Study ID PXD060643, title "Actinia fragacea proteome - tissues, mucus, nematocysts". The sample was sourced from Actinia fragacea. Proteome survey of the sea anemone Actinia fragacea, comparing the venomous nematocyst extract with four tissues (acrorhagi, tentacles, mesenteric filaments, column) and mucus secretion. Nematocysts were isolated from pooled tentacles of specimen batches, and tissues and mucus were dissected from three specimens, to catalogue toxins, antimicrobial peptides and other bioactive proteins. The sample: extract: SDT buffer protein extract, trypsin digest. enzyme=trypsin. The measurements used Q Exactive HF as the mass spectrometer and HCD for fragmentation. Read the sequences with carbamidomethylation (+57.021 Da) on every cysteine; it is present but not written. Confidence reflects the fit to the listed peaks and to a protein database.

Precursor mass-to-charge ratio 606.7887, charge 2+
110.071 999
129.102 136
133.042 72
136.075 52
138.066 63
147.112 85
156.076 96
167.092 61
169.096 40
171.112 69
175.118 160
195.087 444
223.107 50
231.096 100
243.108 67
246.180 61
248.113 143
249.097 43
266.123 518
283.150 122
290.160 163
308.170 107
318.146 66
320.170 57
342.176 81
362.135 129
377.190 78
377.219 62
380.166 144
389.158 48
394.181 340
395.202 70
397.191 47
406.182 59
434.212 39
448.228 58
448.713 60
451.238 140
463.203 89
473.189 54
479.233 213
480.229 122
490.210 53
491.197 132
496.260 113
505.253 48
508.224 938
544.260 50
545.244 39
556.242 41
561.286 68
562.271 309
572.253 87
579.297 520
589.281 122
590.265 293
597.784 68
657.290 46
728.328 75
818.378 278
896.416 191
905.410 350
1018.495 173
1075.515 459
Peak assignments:
- 110.07: Imm-H
- 133.04: Imm-C(cam)
- 167.09: a_2
- 171.11: internal GI
- 175.12: y_1
- 195.09: b_2
- 290.16: b_3-H2O
- 308.17: b_3
- 377.19: b_4-H2O
- 395.20: b_4
- 505.25: y_4
- 597.78: precursor-H2O++
- 818.38: y_7
- 905.41: y_8
- 1018.50: y_9
- 1075.52: y_10
Suggested sequence: HGISPSECAVR
Estimated confidence: near certain, 99%
Modifications: only the fixed ones
Molecular formula: C49H81N17O17S
Calculated mass: 1211.5717 Da
Error: -7.3 ppm
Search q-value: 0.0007
Protein: Betaine--homocysteine S-methyltransferase 1-like (LOC116301137, A0A6P8IGY4)
Measured neutral mass: 1211.563 Da